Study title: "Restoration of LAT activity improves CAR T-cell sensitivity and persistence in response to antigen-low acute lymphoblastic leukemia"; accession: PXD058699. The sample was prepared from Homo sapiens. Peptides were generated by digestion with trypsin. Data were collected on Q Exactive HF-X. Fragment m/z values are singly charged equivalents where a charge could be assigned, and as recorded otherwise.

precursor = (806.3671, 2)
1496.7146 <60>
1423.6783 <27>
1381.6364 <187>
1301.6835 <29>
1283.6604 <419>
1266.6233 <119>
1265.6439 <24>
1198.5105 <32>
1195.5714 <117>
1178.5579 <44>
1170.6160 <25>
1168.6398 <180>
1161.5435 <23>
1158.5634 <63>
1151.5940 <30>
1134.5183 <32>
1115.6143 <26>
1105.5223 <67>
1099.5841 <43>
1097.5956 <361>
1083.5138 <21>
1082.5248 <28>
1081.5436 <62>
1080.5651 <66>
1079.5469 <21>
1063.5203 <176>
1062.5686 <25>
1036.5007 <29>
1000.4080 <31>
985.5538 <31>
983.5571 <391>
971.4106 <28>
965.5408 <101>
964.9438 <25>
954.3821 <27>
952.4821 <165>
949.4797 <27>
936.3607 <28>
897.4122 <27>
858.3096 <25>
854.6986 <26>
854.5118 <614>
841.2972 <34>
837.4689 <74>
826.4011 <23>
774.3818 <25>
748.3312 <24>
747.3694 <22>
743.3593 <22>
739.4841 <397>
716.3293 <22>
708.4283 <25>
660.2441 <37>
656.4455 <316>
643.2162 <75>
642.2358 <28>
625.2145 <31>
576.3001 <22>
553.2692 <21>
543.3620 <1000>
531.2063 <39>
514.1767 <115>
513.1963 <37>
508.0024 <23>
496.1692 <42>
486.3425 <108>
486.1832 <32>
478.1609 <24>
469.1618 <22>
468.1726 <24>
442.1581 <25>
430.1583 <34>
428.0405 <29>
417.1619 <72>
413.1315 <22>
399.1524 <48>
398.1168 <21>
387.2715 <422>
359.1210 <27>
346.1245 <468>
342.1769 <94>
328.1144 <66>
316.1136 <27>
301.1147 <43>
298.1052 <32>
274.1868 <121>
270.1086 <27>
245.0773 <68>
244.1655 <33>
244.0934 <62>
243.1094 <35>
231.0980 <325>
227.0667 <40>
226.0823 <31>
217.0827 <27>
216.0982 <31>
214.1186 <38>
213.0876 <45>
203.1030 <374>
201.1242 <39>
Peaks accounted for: 274.1868 = y2 +VR, 387.2715 = y3 +L, 486.3425 = y4 +V, 543.3620 = y5 +G, 656.4455 = y6 +I, 837.4689 = y7 +T[Phospho], 952.4821 = y8 +D, 1081.5436 = y9 +E, 1195.5714 = y10 +N, 1266.6233 = y11 +A, 1381.6364 = y12 +D, 231.0980 = b2 +TE, 346.1245 = b3 +D, 417.1619 = b4 +A, 531.2063 = b5 +N, 660.2441 = b6 +E, 739.4841 = y7-H3PO4, 854.5118 = y8-H3PO4, 983.5571 = y9-H3PO4, 1063.5203 = y9-H2O, 1097.5956 = y10-H3PO4, 1178.5579 = y10-NH3, 1168.6398 = y11-H3PO4, 1283.6604 = y12-H3PO4, 213.0876 = b2-H2O, 328.1144 = b3-H2O, 399.1524 = b4-H2O, 513.1963 = b5-H2O, 514.1767 = b5-NH3, 642.2358 = b6-H2O, 643.2162 = b6-NH3, 858.3096 = b8-H3PO4, 203.1030 = a2, 216.0982 = int(NE-CO), 217.0827 = int(ED-CO), 226.0823 = int(NE-H2O), 227.0667 = int(ED-H2O), 244.0934 = int(NE), 245.0773 = int(ED), 298.1052 = int(EDA-H2O), 301.1147 = int(DAN), 316.1136 = int(EDA), 359.1210 = int(NED), 430.1583 = int(EDAN)
Possible peptides:
  TEDANEDT[Phospho]IGVLVR [very strong]
Modified residues: phosphorylation on T8; Elemental formula: C63H107N18O29P; Error: +0.5 ppm; Bond coverage: 11 of 13; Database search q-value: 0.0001; From protein: Tumor necrosis factor receptor superfamily member 19L (RELT, Q969Z4); Residues: 216-229; Residues whose order the peaks leave open: T1-E2, V13-R14